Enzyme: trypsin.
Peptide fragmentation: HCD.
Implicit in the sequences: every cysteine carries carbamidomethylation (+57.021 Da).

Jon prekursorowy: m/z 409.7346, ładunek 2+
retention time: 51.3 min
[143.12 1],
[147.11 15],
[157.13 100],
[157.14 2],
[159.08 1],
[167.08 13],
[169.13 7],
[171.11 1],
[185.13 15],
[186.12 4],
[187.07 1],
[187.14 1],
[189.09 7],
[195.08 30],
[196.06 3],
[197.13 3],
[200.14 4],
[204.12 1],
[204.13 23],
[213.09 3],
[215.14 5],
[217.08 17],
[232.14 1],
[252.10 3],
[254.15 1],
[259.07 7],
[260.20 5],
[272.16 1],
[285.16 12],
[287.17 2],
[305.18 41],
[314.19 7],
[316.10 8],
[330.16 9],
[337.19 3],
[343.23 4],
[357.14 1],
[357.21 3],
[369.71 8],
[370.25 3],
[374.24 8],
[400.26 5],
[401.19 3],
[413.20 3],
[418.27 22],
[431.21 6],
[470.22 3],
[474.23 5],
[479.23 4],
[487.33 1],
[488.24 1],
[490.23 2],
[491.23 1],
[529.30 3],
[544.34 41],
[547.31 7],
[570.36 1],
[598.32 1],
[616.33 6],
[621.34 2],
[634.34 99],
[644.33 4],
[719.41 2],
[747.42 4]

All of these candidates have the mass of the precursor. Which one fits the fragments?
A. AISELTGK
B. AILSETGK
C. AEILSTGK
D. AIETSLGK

Final answer: A, AISELTGK. Matches among the b and y ions: 9 for A, 6 for B, 4 for C and 5 for D.

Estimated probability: 0.99
Peak labels:
* 157.13 = a2
* 634.34 = y6
* 305.18 = y3
* 204.13 = y2
* 418.27 = y4
* 217.08 = int(SE)
* 185.13 = b2
* 147.11 = y1
* 330.16 = int(ISE)
* 547.31 = y5
* 189.09 = int(SE-CO)
* 616.33 = y6-H2O
* 431.21 = int(SELT)
* 215.14 = int(LT)
* 400.26 = y4-H2O
* 186.12 = y2-H2O
* 747.42 = y7
* 197.13 = int(LT-H2O)
* 529.30 = y5-H2O
* 287.17 = y3-H2O
* 159.08 = int(TG)
* 187.14 = int(LT-CO)
* 272.16 = b3
* 254.15 = b3-H2O